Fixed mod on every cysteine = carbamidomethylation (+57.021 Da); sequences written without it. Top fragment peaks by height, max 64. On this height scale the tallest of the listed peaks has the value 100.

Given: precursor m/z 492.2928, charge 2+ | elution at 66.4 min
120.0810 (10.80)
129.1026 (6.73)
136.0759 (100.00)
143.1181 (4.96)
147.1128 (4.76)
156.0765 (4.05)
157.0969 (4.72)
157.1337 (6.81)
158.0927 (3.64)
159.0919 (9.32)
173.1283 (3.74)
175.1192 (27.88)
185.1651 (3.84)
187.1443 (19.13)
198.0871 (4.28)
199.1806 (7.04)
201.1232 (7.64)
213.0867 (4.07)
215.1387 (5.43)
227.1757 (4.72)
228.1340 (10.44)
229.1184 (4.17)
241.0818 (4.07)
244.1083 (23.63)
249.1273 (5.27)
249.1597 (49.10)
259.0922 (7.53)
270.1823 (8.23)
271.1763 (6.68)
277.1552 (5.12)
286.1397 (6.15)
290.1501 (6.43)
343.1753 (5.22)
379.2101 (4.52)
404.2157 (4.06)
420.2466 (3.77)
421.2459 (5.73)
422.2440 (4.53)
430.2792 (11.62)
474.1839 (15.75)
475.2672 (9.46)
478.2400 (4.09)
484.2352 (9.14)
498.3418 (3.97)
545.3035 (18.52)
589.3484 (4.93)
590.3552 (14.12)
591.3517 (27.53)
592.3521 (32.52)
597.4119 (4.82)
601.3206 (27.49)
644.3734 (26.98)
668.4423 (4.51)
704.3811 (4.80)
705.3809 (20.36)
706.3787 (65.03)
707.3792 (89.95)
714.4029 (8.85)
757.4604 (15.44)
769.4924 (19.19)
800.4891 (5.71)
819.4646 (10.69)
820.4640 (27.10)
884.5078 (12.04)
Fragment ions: 129.1026 a2+ | 147.1128 y1+ | 157.0969 b2+ | 270.1823 b3+ | 601.3206 y5+ | 714.4029 y6+ | 819.4646 b8-H2O+ | 884.5078 y8+
Top hit: VGLLPDIEK (0.70)
Observed mass: 982.571 Da

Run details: Derived from Moorella thermoacetica ATCC 39073. Sample details: strain: ATCC 39073. The protease used was trypsin. The measurements used Orbitrap Fusion Lumos as the mass spectrometer and HCD for fragmentation.